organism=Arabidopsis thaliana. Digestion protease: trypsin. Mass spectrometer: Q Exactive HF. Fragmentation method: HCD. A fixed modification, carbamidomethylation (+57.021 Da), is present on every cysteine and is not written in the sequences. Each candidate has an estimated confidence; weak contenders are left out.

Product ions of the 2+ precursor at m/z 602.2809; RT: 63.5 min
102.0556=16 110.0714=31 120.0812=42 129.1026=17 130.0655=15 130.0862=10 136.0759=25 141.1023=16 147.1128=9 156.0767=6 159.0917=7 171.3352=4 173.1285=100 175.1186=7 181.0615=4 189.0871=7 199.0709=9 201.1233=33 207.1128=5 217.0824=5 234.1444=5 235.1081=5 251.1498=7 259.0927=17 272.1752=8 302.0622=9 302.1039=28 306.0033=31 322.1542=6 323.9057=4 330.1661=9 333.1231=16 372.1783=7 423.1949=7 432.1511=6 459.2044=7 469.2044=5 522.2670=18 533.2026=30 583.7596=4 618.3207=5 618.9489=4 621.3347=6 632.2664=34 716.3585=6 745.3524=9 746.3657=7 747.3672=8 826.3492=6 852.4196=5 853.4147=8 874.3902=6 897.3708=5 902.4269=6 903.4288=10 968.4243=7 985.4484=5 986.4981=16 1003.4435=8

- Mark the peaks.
  102.0556 imm(E), 110.0714 imm(H), 156.0767 y1, 173.1285 a2, 201.1233 b2, 330.1661 b3, 372.1783 internal IEE, 432.1511 y3, 459.2044 b4, 469.2044 y4-CH4SO, 533.2026 y4, 632.2664 y5, 745.3524 y6, 874.3902 y7, 985.4484 y8-H2O, 1003.4435 y8

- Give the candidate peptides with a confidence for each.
  SIEEIVTM[Oxidation]EH [high, 99%]

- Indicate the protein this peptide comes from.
  Mediator of RNA polymerase II transcription subunit 9 (MED9, Q8RWA2), residues 235 to 244 (shared; other genes: 3).

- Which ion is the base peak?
  That peak, m/z 173.1285, is a2: the first 2 residues (SI), charge 1+, minus CO.

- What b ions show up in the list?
  b2, b3 and b4.